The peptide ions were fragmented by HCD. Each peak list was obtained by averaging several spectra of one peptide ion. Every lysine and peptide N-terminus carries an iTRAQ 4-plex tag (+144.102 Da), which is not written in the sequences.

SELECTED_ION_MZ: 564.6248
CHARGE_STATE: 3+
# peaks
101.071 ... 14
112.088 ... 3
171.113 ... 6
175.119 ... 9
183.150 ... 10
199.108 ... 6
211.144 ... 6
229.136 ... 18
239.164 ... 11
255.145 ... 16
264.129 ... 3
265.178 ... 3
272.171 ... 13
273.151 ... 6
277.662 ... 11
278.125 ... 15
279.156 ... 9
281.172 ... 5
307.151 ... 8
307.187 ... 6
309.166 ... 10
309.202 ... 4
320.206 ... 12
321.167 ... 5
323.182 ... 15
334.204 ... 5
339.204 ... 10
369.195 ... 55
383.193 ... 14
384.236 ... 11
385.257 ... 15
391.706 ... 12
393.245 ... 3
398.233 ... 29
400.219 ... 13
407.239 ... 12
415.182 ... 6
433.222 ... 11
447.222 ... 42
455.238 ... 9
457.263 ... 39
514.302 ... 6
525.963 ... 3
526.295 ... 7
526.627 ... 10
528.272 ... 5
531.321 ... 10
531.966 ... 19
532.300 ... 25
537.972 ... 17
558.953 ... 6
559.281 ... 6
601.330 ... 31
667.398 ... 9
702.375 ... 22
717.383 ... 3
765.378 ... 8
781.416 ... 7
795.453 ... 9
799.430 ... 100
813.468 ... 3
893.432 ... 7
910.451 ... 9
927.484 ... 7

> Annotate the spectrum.
175.119 (y1 +R) | 272.171 (y2 +P) | 385.257 (y3 +I) | 514.302 (y4 +E) | 601.330 (y5 +S) | 702.375 (y6 +T) | 799.430 (y7 +P) | 400.219 (y7 2+) | 927.484 (y8 +Q) | 278.125 (b3 2+ +SRS[Phospho]) | 765.378 (b5 +PL) | 383.193 (b5 2+) | 893.432 (b6 +Q) | 447.222 (b6 2+) | 255.145 (y2-NH3) | 781.416 (y7-H2O) | 391.706 (y7-NH3 2+) | 455.238 (y8-H2O 2+) | 457.263 (b3-H3PO4) | 229.136 (b3-H3PO4 2+) | 277.662 (b4-H3PO4 2+) | 667.398 (b5-H3PO4) | 334.204 (b5-H3PO4 2+) | 795.453 (b6-H3PO4) | 398.233 (b6-H3PO4 2+) | 531.966 (precursor-H3PO4 3+) | 558.953 (precursor-NH3 3+) | 171.113 (internal-PT-CO) | 183.150 (internal-PL-CO) | 199.108 (internal-PT) | 211.144 (internal-PL) | 339.204 (internal-PLQ) | 415.182 (internal-PTSE) | 528.272 (internal-PTSEI) | 101.071 (Imm-Q) | 112.088 (Imm-R-NH3) | 532.300 (precursor-H3PO4 3+ isotope) | 559.281 (precursor-NH3 3+ isotope)

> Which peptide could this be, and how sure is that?
  SRS[Phospho]PLQPTSEIPR (85%)
  S[Phospho]RSPLQPTSEIPR (10%)

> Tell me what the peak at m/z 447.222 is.
For m/z 447.222, the assignment is b6 2+: the first 6 residues (SRSPLQ), charge 2+.